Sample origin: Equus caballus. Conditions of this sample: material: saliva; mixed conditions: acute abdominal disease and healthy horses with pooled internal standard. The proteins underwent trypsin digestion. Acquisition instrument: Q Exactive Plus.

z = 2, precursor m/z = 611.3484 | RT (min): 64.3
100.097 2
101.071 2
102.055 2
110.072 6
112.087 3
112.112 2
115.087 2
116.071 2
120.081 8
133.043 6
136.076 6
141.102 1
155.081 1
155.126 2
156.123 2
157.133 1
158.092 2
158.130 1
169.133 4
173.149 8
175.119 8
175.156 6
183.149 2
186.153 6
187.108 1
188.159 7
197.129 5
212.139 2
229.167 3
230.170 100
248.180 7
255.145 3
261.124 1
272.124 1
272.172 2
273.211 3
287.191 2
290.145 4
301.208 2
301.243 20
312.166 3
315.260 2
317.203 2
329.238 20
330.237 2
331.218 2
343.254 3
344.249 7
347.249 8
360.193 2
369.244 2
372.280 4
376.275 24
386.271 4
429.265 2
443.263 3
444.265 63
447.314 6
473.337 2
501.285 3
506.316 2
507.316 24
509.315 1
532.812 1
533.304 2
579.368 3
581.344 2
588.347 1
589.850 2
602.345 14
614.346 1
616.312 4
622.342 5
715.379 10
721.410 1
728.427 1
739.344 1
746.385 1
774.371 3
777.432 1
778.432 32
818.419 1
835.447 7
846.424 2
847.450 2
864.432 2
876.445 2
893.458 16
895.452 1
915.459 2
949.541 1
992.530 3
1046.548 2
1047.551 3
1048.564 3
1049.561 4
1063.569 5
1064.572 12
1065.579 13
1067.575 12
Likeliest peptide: [TMT6plex]-VN[Deamidated]GVDMK[TMT6plex] (prob. 0.99)
Mods: a TMT 6/10/11-plex tag on the N-terminus, deamidation on N2 and a TMT 6/10/11-plex tag on K7; Chemical formula: C47[13C]8H94N10[15N]2O16S; Calculated monoisotopic mass: 1220.6841 Da; Mass error: -1.5 ppm; Explained intensity: 54%; Backbone bonds with an ion: 6 of 6
Fragment annotation: intact tag at 230.170, internal N[Deamidated]GV at 272.124, a1 at 301.243, b1 at 329.238, y1 at 376.275, b2 at 444.265, b3 at 501.285, y2 at 507.316, precursor-H2O 2+ at 602.345, y3 at 622.342, b5 at 715.379, y4 at 721.410, y5 at 778.432, b6 at 846.424, y6 at 893.458